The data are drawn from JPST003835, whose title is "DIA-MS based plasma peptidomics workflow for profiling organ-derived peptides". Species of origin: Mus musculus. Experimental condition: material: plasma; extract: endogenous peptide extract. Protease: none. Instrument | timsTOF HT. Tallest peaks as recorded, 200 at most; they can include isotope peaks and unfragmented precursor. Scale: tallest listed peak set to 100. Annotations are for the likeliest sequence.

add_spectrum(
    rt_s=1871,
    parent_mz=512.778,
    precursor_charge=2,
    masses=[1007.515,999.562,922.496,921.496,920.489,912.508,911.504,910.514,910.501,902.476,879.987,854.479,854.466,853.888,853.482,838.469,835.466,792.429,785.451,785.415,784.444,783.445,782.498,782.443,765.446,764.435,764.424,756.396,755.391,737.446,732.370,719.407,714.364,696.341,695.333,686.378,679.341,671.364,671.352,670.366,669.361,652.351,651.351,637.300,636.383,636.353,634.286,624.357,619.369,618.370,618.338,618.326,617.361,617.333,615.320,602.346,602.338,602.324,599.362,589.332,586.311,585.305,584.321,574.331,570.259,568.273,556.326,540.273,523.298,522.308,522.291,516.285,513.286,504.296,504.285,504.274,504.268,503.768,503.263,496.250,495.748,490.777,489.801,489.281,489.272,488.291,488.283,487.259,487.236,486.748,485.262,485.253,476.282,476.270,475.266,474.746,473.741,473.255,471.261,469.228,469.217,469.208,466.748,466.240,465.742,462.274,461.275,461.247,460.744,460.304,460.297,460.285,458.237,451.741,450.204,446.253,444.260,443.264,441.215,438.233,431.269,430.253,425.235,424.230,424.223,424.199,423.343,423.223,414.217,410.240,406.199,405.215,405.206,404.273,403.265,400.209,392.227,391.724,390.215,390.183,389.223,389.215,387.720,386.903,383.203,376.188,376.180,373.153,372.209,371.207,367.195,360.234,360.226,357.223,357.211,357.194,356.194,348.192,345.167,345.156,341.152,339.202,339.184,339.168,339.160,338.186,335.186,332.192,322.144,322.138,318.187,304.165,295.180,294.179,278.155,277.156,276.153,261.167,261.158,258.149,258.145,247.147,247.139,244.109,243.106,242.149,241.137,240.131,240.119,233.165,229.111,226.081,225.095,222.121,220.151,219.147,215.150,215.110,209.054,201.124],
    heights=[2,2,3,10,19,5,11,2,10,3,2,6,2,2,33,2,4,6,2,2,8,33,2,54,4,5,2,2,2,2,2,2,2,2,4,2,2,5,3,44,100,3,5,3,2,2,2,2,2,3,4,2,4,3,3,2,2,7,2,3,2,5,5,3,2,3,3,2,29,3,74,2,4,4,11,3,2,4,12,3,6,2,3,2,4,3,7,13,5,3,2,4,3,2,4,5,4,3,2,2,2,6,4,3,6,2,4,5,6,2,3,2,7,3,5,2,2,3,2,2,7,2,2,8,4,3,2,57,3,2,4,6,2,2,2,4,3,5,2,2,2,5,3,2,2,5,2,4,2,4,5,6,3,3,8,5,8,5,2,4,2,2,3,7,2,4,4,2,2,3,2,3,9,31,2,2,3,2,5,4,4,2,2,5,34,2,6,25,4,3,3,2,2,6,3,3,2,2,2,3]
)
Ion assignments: 215.110 -> a3; 225.095 -> b3-H2O; 226.081 -> b3-NH3; 233.165 -> internal LF-CO; 242.149 -> internal GAL; 243.106 -> b3; 244.109 -> b3 M+1; 258.145 -> internal EK; 261.158 -> internal LF; 294.179 -> y2; 295.180 -> y2 M+1; 335.186 -> y5++; 338.186 -> b4-H2O; 339.168 -> b4-NH3; 339.202 -> internal VEK-H2O; 356.194 -> b4; 357.211 -> internal VEK; 360.226 -> internal LFV; 376.188 -> internal FVE; 389.215 -> internal GALF; 390.215 -> internal GALF M+1; 391.724 -> y6++; 392.227 -> y6++ M+1; 405.215 -> y3-H2O; 406.199 -> y3-NH3; 423.223 -> y3; 424.223 -> y3 M+1; 475.266 -> a5; 476.270 -> a5 M+1; 485.253 -> b5-H2O; 489.272 -> internal LFVE; 503.263 -> b5; 504.268 -> b5 M+1; 504.285 -> y4-H2O; 522.291 -> y4; 523.298 -> y4 M+1; 574.331 -> a6; 584.321 -> b6-H2O; 585.305 -> b6-NH3; 586.311 -> b6-NH3 M+1; 602.324 -> b6; 651.351 -> y5-H2O; 652.351 -> y5-H2O M+1; 669.361 -> y5; 670.366 -> y5 M+1; 671.364 -> y5 M+2; 764.435 -> y6-H2O; 782.443 -> y6; 783.445 -> y6 M+1; 784.444 -> y6 M+2; 785.451 -> y6 M+3; 835.466 -> y7-H2O; 853.482 -> y7; 854.479 -> y7 M+1; 910.501 -> y8; 911.504 -> y8 M+1; 912.508 -> y8 M+2
What it could be:
- NGALFVEKF | 0.99
Intensity explained: 60% | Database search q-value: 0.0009 | Measured neutral mass: 1023.541 Da | Order not fixed by the main ion series: K8-F9